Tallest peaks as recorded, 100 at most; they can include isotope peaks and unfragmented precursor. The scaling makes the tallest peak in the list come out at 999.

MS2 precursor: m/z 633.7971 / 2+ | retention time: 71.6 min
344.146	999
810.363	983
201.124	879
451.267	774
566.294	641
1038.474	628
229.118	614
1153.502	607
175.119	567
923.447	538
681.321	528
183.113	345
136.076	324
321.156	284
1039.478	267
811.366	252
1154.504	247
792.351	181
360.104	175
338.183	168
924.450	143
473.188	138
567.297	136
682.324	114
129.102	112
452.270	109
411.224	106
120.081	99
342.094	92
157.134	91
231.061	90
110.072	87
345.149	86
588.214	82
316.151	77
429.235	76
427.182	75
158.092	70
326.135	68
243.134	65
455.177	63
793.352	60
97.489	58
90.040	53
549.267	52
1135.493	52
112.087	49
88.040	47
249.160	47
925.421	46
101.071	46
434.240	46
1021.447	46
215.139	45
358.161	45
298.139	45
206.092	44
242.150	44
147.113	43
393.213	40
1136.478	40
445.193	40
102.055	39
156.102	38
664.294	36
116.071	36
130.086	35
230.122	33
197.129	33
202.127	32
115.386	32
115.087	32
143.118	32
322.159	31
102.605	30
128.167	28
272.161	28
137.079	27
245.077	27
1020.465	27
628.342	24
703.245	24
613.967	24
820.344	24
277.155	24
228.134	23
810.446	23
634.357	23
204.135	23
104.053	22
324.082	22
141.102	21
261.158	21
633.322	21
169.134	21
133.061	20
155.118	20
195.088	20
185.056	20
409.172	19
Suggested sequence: IDDIEDDIYR
Confidence: 99%
Cleavages seen: 9 of 9
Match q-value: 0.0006
Order not shown by the fragments: none
Annotated peaks: 88.040 [imm. D], 102.055 [imm. E], 112.087 [imm. R-NH3], 136.076 [imm. Y], 137.079 [imm. Y 13C], 158.092 [y1-NH3], 175.119 [y1], 201.124 [a2], 202.127 [a2 13C], 215.139 [int(IE-CO)], 229.118 [b2], 230.122 [b2 13C], 231.061 [int(DD)], 243.134 [int(IE)], 245.077 [int(ED)], 249.160 [int(IY-CO)], 277.155 [int(IY)], 316.151 [a3], 321.156 [y2-NH3], 322.159 [y2-NH3 13C], 326.135 [b3-H2O], 338.183 [y2], 342.094 [int(EDD-H2O)], 344.146 [b3], 345.149 [b3 13C], 358.161 [int(DIE)], 360.104 [int(EDD)], 434.240 [y3-NH3], 451.267 [y3], 452.270 [y3 13C], 473.188 [int(DDIE)], 549.267 [y4-NH3], 566.294 [y4], 567.297 [y4 13C], 664.294 [y5-NH3], 681.321 [y5], 682.324 [y5 13C], 792.351 [y6-H2O], 793.352 [y6-H2O 13C], 810.363 [y6], 811.366 [y6 13C], 923.447 [y7], 924.450 [y7 13C], 1020.465 [y8-H2O], 1021.447 [y8-NH3], 1038.474 [y8], 1039.478 [y8 13C], 1135.493 [y9-H2O], 1136.478 [y9-NH3], 1153.502 [y9], 1154.504 [y9 13C]

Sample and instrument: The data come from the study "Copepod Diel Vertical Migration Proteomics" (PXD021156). Experimental condition: organism: Pleuromamma xiphias; material: whole body (single copepod); setting: open ocean, subtropical Atlantic, plankton tow. Proteins were digested with trypsin. For these measurements the instrument was Q Exactive and fragmentation was done by HCD.